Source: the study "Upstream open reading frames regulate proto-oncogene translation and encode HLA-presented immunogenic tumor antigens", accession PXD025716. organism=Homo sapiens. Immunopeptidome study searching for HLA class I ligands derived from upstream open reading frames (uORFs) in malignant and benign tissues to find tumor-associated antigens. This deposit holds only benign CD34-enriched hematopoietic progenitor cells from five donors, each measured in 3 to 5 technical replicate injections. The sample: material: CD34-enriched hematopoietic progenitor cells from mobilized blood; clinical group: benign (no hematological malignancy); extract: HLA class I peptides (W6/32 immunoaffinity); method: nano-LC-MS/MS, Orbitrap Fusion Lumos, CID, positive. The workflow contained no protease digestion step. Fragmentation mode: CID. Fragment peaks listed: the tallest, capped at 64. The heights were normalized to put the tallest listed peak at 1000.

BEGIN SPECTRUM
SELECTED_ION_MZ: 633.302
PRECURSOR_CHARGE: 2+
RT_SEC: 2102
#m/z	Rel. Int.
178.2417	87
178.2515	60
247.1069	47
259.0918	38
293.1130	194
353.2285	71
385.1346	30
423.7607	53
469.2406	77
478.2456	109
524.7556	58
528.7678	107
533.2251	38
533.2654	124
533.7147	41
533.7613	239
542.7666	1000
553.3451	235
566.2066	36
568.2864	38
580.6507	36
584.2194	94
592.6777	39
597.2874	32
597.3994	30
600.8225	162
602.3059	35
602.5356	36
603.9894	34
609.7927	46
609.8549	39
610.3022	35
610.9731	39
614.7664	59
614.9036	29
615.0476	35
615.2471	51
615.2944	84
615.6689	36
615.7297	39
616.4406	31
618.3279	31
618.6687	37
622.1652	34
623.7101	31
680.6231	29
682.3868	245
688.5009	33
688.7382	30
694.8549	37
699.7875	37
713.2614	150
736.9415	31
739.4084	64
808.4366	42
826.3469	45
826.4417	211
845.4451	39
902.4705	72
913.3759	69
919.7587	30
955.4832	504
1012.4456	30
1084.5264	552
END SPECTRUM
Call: RPVSIEGSEEY
Certainty: very strong, 99%
PTMs: none; Explained intensity: 66%; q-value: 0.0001; Protein: Integrator complex subunit 14 (INTS14, Q96SY0); Residues: 15-25; Organism: Homo sapiens; Observed mass: 1264.589 Da
Peak annotations: b10^2+ at 542.7666, b10 at 1084.5264, b9 at 955.4832, b6 at 682.3868, b10-18^2+ at 533.7613, b5 at 553.3451, b8 at 826.4417, y2-18 at 293.1130, y6 at 713.2614, b9^2+ at 478.2456, y5 at 584.2194, b9-18^2+ at 469.2406, b3 at 353.2285, y8 at 913.3759, b7 at 739.4084, y7 at 826.3469, b8-18 at 808.4366, internal EE at 259.0918, y5-18 at 566.2066, y9 at 1012.4456